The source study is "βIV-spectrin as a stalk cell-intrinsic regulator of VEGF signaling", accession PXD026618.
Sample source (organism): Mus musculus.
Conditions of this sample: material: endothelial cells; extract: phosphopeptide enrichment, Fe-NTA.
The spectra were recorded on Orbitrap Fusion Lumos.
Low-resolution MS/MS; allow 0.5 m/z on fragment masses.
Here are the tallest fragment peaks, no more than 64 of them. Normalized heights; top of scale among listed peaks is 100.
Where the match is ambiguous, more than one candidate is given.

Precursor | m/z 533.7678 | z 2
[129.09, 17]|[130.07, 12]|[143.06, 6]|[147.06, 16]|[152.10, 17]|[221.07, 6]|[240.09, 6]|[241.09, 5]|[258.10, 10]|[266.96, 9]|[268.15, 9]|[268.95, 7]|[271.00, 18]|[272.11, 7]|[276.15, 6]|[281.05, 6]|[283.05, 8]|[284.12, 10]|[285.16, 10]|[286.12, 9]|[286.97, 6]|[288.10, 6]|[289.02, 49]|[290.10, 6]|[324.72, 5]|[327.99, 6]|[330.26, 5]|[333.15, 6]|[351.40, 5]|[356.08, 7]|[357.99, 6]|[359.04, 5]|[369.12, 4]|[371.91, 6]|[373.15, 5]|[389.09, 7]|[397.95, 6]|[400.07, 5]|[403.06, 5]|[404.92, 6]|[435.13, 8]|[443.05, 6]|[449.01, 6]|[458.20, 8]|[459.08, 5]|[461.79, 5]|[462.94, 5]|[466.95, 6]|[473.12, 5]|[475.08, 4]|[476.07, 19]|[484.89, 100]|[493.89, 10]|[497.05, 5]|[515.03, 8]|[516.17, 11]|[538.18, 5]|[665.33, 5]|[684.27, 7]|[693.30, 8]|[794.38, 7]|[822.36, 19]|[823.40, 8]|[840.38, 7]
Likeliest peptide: KRPES[Phospho]LEK
Match confidence: very high, 99%
Mods: phosphorylation on S5; Molecular formula: C42H76N13O17P; Matched intensity: 38%; Bonds covered: 4 of 7; Observed mass: 1065.521 Da
Peaks accounted for: 129.09 y1-H2O, 147.06 y1, 258.10 y2-H2O, 268.15 b2-NH3, 276.15 y2, 285.16 b2, 389.09 y3, 458.20 y4-H3PO4, 484.89 prec-H3PO4 2+, 538.18 y4-H2O, 684.27 y6-H3PO4, 693.30 b6-H3PO4, 822.36 b7-H3PO4, 823.40 b7-H3PO4 isotope, 840.38 y7-H3PO4